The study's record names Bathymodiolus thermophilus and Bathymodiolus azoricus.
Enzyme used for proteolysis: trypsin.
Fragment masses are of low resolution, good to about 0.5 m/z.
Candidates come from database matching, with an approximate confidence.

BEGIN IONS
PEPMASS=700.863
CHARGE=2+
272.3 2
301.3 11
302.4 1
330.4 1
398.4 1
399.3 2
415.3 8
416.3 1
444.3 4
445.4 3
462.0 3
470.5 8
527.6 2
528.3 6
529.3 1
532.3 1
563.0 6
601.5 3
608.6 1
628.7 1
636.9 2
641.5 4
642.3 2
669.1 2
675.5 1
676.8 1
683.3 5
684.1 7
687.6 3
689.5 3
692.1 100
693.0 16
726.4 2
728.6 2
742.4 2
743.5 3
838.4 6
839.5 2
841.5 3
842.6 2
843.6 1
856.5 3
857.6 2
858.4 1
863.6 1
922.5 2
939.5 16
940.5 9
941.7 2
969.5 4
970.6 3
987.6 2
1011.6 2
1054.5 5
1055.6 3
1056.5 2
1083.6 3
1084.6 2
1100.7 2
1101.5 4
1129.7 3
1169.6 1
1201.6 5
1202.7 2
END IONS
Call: QAFDPNSLLNPGK
Confidence: high
Modified residues: none
Molecular formula: C62H97N17O20
Calculated mass: 1399.7096 Da
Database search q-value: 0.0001
Identified fragments:
ion	m/z
y3	301.3
y4	415.3
y5	528.3
y6	641.5
y7	728.6
y9	939.5
y9^2+	470.5
y10	1054.5
y11	1201.6
y11^2+	601.5
y12^2+	636.9
b10	1100.7
b4-18	444.3
b7-18	742.4
b8-17	856.5
b9-17	969.5
b10-17	1083.6
precursor-18^2+	692.1
y4 iso1	416.3
y5 iso1	529.3
y6 iso1	642.3
y9 iso1	940.5
y10 iso1	1055.6
b10-17 iso1	1084.6
y11 iso1	1202.7